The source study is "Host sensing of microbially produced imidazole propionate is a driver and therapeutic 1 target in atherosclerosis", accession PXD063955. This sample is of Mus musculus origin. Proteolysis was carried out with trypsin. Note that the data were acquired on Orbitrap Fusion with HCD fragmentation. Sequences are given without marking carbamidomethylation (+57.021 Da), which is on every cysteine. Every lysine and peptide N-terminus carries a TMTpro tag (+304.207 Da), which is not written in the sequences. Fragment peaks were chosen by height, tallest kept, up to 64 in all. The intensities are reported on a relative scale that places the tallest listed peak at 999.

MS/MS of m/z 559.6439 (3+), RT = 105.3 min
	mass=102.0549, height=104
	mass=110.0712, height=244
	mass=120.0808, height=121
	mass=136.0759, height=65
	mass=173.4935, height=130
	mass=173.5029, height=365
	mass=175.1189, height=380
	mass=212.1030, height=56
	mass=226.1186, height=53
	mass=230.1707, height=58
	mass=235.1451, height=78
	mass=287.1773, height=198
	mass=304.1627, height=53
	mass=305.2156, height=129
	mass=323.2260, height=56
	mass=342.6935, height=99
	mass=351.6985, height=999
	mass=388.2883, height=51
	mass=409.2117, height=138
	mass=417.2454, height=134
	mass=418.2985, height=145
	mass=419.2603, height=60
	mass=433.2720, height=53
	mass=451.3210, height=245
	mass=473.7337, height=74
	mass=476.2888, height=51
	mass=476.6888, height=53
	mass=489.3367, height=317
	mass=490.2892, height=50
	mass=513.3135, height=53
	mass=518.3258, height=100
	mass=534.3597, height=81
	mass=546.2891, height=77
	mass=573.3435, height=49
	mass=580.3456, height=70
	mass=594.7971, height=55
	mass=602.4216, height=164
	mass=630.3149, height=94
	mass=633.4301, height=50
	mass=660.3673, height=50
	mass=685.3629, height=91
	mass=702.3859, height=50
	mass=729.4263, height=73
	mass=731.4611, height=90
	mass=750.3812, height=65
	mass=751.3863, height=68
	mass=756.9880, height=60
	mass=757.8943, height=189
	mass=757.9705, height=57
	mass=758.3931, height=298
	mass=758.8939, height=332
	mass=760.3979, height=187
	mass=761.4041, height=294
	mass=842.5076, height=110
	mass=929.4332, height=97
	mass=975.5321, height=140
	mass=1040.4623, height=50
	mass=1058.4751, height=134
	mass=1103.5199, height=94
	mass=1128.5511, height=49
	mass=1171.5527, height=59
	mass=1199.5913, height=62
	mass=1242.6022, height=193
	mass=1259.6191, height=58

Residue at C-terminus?
Residue: arginine (R).

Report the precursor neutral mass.
1675.910 Da, which is the difference m/z − 1.00728 multiplied by 3.

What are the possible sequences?
IALEEDERLER (confidence 0.99)

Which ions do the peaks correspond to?
102.0549 (immonium E); 175.1189 (y1); 287.1773 (y4++); 304.1627 (y2); 305.2156 (tag ion); 342.6935 (y5-H2O++); 351.6985 (y5++); 409.2117 (y6++); 417.2454 (y3); 418.2985 (b1); 473.7337 (y7++); 489.3367 (b2); 573.3435 (y4); 594.7971 (y9++); 602.4216 (b3); 630.3149 (y10++); 685.3629 (y5-NH3); 702.3859 (y5); 731.4611 (b4); 929.4332 (y7-NH3); 975.5321 (b6); 1058.4751 (y8-NH3); 1171.5527 (y9-NH3); 1242.6022 (y10-NH3); 1259.6191 (y10)